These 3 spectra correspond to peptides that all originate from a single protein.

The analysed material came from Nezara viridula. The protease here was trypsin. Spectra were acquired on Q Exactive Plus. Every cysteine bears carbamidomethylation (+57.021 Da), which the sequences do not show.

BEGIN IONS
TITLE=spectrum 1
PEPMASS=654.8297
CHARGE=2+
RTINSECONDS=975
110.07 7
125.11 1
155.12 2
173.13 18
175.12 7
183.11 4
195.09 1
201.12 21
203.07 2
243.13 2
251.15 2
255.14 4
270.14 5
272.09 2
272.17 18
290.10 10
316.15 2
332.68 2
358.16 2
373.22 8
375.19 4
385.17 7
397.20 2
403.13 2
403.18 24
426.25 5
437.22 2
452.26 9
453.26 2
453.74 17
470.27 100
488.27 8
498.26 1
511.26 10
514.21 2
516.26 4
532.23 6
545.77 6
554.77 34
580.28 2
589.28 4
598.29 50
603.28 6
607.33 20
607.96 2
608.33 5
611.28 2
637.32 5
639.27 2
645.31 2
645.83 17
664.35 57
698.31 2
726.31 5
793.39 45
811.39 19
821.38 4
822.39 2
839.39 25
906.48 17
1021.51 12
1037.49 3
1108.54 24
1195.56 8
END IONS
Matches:
#1 LSSDLEGHPTPR [near certain]
Explained peaks:
110.07 imm. H
173.13 a2
175.12 y1
183.11 b2-H2O
195.09 GH internal
201.12 b2
203.07 SD internal
243.13 LE internal
255.14 y2-NH3
270.14 b3-H2O
272.09 SSD-H2O internal
272.17 y2
290.10 SSD internal
316.15 SDL internal
332.68 y6 2+
358.16 DLE internal
373.22 y3
375.19 a4
385.17 b4-H2O
397.20 y7 2+
403.18 b4
437.22 LEGH internal
452.26 y4-H2O
453.74 y8 2+
470.27 y4
488.27 a5
498.26 b5-H2O
511.26 y9 2+
516.26 b5
545.77 y10-H2O 2+
554.77 y10 2+
589.28 y11-H2O 2+
598.29 y11 2+
607.33 y5
645.31 b6
645.83 precursor-H2O 2+
664.35 y6
793.39 y7
811.39 a8
821.38 b8-H2O
839.39 b8
906.48 y8
1021.51 y9
1037.49 b10
1108.54 y10
1195.56 y11

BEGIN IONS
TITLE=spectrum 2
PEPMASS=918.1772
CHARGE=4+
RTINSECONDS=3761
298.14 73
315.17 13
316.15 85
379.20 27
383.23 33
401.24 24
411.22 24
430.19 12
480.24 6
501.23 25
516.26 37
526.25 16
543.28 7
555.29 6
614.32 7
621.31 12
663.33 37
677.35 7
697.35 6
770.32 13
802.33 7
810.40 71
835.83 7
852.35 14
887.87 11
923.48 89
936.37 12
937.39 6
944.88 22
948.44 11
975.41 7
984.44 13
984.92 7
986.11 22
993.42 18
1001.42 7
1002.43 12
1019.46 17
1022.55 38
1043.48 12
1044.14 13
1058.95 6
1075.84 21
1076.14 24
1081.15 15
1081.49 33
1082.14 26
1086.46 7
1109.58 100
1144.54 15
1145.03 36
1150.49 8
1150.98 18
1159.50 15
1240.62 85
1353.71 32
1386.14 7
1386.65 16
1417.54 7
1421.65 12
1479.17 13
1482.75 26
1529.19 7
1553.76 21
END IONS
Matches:
#1 IDSINATNASNSGHPTSCASMAEIMSVLFFHTMK [near certain]
Explained peaks:
298.14 b3-H2O
315.17 SIN internal
316.15 b3
379.20 y3
411.22 b4-H2O
430.19 DSIN internal
516.26 y4
526.25 b5-NH3
543.28 b5
555.29 y9 2+
614.32 b6
663.33 y5
677.35 y11 2+
697.35 b7-H2O
810.40 y6
923.48 y7
984.44 b20-H2O 2+
984.92 b20-NH3 2+
993.42 b20 2+
1019.46 y28 3+
1022.55 y8
1058.95 b21 2+
1081.15 y30 3+
1081.49 y30 3+ isotope
1109.58 y9
1144.54 y20 2+
1145.03 y20 2+ isotope
1150.49 b23-NH3 2+
1240.62 y10
1353.71 y11
1421.65 b28-H2O 2+
1482.75 y12

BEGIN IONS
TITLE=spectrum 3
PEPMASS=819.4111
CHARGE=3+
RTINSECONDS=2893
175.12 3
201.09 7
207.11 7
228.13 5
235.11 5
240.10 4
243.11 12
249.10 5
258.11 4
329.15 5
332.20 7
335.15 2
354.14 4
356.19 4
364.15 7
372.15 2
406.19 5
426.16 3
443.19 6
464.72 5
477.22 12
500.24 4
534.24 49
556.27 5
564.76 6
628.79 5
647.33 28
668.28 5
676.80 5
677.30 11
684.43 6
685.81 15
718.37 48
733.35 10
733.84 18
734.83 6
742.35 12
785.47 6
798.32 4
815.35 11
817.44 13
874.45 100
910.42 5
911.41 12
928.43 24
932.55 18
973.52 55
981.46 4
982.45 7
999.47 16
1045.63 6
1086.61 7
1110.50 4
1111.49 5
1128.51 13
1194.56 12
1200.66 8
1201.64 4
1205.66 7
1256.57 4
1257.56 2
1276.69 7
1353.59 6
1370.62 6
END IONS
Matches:
#1 QHIECFIAEQNLVGVAIGAACR [near certain]
Explained peaks:
175.12 y1
201.09 AE internal
228.13 NL internal
240.10 EQ-H2O internal
243.11 QN internal
249.10 b2-NH3
258.11 EQ internal
329.15 AEQ internal
332.20 FIA internal
335.15 y2
354.14 EQN-H2O internal
356.19 QNL internal
372.15 EQN internal
406.19 y3
443.19 AEQN internal
464.72 b7 2+
477.22 y4
500.24 b8 2+
534.24 y5
564.76 b9 2+
628.79 b10 2+
647.33 y6
668.28 b5
676.80 b11-H2O 2+
677.30 b11-NH3 2+
685.81 b11 2+
718.37 y7
733.35 b12-H2O 2+
733.84 b12-NH3 2+
742.35 b12 2+
798.32 b6-NH3
815.35 b6
817.44 y8
874.45 y9
910.42 b7-H2O
911.41 b7-NH3
928.43 b7
973.52 y10
981.46 b8-H2O
982.45 b8-NH3
999.47 b8
1086.61 y11
1110.50 b9-H2O
1111.49 b9-NH3
1128.51 b9
1200.66 y12
1256.57 b10
1353.59 b11-NH3
1370.62 b11

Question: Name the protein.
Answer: transketolase (NEZAVI_LOCUS4462, A0A9P0EC84).

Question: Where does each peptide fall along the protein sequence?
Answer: IDSINATNASNSGHPTSCASMAEIMSVLFFHTMK (20-53), LSSDLEGHPTPR (99-110), QHIECFIAEQNLVGVAIGAACR (358-379).

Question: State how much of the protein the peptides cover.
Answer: That is 68 of 621 residues, so 11%.